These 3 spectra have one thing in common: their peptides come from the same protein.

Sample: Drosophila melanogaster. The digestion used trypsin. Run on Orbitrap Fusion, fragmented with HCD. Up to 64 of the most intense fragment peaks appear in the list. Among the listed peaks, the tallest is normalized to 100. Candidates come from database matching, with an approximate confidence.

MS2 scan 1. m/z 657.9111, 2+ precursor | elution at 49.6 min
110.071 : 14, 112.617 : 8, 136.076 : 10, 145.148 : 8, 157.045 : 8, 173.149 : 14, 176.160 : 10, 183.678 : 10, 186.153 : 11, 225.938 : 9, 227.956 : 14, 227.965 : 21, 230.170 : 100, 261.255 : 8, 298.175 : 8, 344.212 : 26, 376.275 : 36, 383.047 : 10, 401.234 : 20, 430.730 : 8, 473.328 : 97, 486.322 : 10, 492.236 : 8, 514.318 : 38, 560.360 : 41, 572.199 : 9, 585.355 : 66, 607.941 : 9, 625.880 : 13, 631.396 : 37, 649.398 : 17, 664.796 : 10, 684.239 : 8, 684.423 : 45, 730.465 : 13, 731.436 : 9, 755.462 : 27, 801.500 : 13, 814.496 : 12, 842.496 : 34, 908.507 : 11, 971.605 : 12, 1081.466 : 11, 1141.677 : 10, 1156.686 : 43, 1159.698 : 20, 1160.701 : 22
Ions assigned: 376.28 = y1, 473.33 = y2, 560.36 = y3, 631.40 = y4, 730.47 = y5, 801.50 = y6, 971.61 = y8, 344.21 = b1, 401.23 = b2, 514.32 = b3, 585.36 = b4, 684.42 = b5, 755.46 = b6, 842.50 = b7, 486.32 = a3, 814.50 = a7, 649.40 = precursor-NH3^2, 230.17 = whole tag
Peptide matches: {"(+229.16)-NGLAVASPK(+229.16)": "99%"}

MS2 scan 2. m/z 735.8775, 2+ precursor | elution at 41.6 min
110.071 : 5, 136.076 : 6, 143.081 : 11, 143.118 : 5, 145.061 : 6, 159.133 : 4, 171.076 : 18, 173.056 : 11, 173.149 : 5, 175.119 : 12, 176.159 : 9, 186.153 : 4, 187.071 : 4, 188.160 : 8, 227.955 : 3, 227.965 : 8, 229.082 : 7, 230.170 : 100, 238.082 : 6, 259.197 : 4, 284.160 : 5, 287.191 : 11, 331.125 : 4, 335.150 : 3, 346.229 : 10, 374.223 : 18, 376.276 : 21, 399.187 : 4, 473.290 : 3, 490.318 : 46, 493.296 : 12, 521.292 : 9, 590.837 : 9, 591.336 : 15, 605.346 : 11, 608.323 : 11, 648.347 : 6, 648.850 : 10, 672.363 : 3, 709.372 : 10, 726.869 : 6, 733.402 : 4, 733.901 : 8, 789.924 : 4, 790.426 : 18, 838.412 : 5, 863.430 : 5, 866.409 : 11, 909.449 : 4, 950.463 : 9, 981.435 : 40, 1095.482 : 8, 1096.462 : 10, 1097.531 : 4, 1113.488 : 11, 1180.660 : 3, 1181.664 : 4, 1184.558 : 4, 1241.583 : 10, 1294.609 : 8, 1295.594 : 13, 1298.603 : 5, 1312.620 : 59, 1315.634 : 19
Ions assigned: 376.28 = y1, 490.32 = y2, 605.35 = y3, 863.43 = y5, 950.46 = y6, 1097.53 = y7, 1184.56 = y8, 287.19 = b1, 374.22 = b2, 521.29 = b3, 608.32 = b4, 866.41 = b6, 981.44 = b7, 1095.48 = b8, 473.29 = y2-NH3, 259.20 = a1, 346.23 = a2, 493.30 = a3, 838.41 = a6, 726.87 = precursor-H2O^2, 230.17 = whole tag
Peptide matches: {"(+229.16)-GSFSEEDNK(+229.16)": "99%"}

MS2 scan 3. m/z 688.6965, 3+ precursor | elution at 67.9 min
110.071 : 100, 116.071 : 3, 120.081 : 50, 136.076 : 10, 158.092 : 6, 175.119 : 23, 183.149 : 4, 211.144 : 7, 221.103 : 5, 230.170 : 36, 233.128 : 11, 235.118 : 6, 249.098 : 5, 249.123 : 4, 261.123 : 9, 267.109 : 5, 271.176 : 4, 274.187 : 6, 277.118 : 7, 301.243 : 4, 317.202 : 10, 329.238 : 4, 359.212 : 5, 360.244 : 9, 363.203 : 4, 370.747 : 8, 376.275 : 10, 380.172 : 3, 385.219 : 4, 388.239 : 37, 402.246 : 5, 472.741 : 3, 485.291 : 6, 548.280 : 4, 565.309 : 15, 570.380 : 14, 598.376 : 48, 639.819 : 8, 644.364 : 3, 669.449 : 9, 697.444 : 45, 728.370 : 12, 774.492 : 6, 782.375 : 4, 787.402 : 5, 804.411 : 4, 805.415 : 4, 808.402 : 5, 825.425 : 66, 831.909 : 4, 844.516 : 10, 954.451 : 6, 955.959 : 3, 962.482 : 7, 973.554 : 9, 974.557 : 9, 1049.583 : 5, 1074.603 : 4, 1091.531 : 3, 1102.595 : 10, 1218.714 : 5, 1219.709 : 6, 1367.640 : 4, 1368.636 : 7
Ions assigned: 175.12 = y1, 402.25 = y4, 565.31 = y5, 728.37 = y6, 825.43 = y7, 962.48 = y8, 1091.53 = y9, 1367.64 = y11, 317.20 = b1, 388.24 = b2, 485.29 = b3, 598.38 = b4, 697.44 = b5, 844.52 = b6, 973.55 = b7, 1102.60 = b8, 158.09 = y1-NH3, 271.18 = y2-NH3, 385.22 = y4-NH3, 548.28 = y5-NH3, 808.40 = y7-NH3, 360.24 = a2, 570.38 = a4, 669.45 = a5, 1074.60 = a8, 183.15 = int. PL-CO, 211.14 = int. PL, 233.13 = int. PY-CO, 235.12 = int. HP, 249.10 = int. EH-H2O, 249.12 = int. FE-CO, 261.12 = int. PY, 267.11 = int. EH, 277.12 = int. FE, 110.07 = Imm-H, 120.08 = Imm-F, 136.08 = Imm-Y, 230.17 = whole tag, 974.56 = b7 iso1
Peptide matches: {"(+229.16)-SAPLVFEEHPYYGGLR": "99%"}

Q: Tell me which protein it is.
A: Uncharacterized protein, isoform L (Dmel\CG11905, M9NFI4).

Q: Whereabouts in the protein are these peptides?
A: SAPLVFEEHPYYGGLR (34-49), GSFSEEDNK (137-145), NGLAVASPK (281-289).

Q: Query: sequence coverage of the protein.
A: 34 of 404 residues (8%).